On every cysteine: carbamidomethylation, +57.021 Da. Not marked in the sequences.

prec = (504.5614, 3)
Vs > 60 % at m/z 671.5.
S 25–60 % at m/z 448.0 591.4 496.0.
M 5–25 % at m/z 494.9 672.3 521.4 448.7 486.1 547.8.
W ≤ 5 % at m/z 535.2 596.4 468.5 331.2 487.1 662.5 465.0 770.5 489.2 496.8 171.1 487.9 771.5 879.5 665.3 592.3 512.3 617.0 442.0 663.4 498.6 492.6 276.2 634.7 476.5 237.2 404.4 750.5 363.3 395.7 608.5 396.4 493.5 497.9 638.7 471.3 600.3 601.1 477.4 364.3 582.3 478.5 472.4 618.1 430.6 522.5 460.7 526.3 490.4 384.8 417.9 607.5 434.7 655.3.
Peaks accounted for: 512.3: y8++; 547.8: y9++; 591.4: y10++; 671.5: y11++; 448.0: y11+++; 171.1: b2; 331.2: b3; 489.2: b5
Best candidate: GICSASEGFYHQR [99%]
Calculated monoisotopic mass: 1510.6623 Da
Mass error: +0.0 ppm
From protein: DBH-like monooxygenase protein 2-like protein (CGI_10006998, K1QE34)
Species: Magallana gigas
Measured neutral mass: 1510.662 Da
Order not fixed by the main ion series: G1-I2, S6-R13

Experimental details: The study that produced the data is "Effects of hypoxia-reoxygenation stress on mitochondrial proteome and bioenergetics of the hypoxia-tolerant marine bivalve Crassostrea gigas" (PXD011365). The analysed material came from Magallana gigas. Recorded for this sample: material: gill mitochondria; extract: phosphoprotein-enriched mitochondrial proteins. Protease: trypsin. Fragment m/z values are accurate only to about 0.5.